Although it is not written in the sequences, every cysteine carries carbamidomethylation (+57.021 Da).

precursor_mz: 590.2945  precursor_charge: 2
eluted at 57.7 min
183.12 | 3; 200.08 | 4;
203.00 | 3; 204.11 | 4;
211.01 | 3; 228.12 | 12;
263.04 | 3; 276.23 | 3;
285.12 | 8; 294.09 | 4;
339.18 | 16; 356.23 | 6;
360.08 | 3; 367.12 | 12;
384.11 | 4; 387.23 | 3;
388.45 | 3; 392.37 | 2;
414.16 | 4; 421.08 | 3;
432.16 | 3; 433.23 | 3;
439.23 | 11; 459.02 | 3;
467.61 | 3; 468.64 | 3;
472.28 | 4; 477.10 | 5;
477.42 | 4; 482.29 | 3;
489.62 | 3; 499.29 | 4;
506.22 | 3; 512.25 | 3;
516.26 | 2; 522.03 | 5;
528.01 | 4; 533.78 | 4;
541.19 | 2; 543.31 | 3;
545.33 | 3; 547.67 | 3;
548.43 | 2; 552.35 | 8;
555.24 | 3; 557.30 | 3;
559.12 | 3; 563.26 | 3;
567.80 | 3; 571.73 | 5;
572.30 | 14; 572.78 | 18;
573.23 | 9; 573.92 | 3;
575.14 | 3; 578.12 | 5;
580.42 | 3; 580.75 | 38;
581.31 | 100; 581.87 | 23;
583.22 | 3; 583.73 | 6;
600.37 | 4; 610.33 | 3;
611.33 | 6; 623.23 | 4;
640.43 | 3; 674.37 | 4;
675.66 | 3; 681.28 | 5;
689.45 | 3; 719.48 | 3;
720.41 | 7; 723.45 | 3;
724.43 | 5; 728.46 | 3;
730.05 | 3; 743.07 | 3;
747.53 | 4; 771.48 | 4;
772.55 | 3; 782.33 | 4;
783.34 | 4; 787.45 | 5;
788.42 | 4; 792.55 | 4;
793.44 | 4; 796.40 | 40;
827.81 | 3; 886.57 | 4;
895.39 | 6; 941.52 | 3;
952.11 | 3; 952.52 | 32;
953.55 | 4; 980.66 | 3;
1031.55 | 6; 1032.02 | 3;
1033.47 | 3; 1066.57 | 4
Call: LNGVDEIYEK
Confidence in the match: high
Lower-ranked matches: none in contention
Explained intensity: 41%; Bond coverage: 9 of 9; Source protein: Thioredoxin domain-containing protein (AB1Y20_015112, A0AB34JXH3); Species: Prymnesium parvum; Measured neutral mass: 1178.574 Da
Peaks accounted for: 211.01 b_2-17; 228.12 b_2; 276.23 y_2; 285.12 b_3; 356.23 a_4; 367.12 b_4-17; 439.23 y_3; 499.29 b_5; 552.35 y_4; 581.31 precursor-18^2; 610.33 b_6-18; 681.28 y_5; 723.45 b_7-18; 796.40 y_6; 895.39 y_7; 952.52 y_8; 953.55 y_8 isotope; 1033.47 b_9; 1066.57 y_9

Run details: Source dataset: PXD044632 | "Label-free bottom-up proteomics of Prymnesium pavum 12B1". Biological source: Prymnesium parvum. Sample conditions: strain: 12B1; material: lyophilized cell pellet; extract: tryptic peptides (urea/SDS lysate). Proteolytic enzyme: trypsin. The instrument in this experiment was Orbitrap Fusion; ions were fragmented by CID. The fragment scans are low resolution (about ±0.5 m/z).